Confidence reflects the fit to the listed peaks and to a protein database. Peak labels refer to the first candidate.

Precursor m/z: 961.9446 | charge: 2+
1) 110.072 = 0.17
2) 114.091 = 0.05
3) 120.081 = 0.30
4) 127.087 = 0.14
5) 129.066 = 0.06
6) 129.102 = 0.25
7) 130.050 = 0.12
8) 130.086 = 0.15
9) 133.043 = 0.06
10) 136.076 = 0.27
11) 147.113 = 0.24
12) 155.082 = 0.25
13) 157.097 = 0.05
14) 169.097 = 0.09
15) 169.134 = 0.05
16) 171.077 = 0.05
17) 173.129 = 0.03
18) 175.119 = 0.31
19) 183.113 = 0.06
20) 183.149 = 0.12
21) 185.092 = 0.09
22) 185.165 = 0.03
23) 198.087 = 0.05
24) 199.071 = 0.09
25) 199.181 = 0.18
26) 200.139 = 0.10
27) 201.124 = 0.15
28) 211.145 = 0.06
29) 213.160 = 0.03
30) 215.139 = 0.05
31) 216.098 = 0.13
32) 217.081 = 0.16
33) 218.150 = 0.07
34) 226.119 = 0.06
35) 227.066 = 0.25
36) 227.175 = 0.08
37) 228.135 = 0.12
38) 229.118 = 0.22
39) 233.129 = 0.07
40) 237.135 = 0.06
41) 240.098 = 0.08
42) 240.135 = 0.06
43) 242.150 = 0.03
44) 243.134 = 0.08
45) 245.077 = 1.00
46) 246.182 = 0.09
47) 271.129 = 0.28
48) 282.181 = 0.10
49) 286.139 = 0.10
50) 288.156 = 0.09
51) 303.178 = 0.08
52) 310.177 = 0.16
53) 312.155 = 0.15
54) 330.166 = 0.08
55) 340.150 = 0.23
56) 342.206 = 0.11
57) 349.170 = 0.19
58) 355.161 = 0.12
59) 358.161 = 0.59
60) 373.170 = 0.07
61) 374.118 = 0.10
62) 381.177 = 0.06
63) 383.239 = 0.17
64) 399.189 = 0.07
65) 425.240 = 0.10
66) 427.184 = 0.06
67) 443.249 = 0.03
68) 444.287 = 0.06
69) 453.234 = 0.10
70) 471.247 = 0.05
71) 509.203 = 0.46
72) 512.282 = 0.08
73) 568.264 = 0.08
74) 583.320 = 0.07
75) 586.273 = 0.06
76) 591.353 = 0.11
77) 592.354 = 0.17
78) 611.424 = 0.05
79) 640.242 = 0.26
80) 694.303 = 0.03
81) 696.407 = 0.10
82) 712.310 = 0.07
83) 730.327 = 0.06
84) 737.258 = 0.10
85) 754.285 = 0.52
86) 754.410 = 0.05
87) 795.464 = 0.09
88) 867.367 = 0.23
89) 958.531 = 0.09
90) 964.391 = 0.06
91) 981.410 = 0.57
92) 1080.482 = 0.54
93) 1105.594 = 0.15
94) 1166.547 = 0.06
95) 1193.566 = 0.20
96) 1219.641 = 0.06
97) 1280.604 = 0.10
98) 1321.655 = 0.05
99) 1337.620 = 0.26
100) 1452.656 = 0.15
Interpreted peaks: 147.113 is y1, 349.170 is y3, 509.203 is y4, 640.242 is y5, 754.285 is y6, 867.367 is y7, 981.410 is y8, 1080.482 is y9, 1193.566 is y10, 1280.604 is y11, 1337.620 is y12, 1452.656 is y13, 245.077 is b2, 358.161 is b3, 471.247 is b4, 586.273 is b5, 730.327 is b7, 129.102 is y1-18, 130.086 is y1-17, 737.258 is y6-17, 964.391 is y8-17, 227.066 is b2-18, 340.150 is b3-18, 453.234 is b4-18, 568.264 is b5-18, 712.310 is b7-18, 217.081 is a2, 330.166 is a3, 443.249 is a4, 173.129 is internal SI-28, 183.113 is internal SI-18, 185.165 is internal IV-28, 199.181 is internal LL-28, 200.139 is internal NI-28, 201.124 is internal SI, 213.160 is internal IV, 227.175 is internal LL, 228.135 is internal NI, 229.118 is internal DL, 286.139 is internal LDG, 373.170 is internal LDGS, 133.043 is imm C(cam)
Putative IDs:
* EDLLDGSIVNINMC[+57.0215]SDK, 99%
Modified residues: carbamidomethylation on C14 | Molecular formula: C78H131N21O31S2 | Calculated monoisotopic mass: 1921.8761 Da | Explained intensity: 58%

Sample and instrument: The study's record names Spodoptera frugiperda and Trichoplusia ni. Recorded for this sample: strain: Sf21; material: cells; extract: tryptic peptides, high pH reversed-phase prefractionated; method: MaxQuant Andromeda peak list, HCD FTMS. Proteins were subjected to digestion with trypsin. Multiply charged fragments may be listed at their singly charged m/z, since the data were charge-deconvoluted.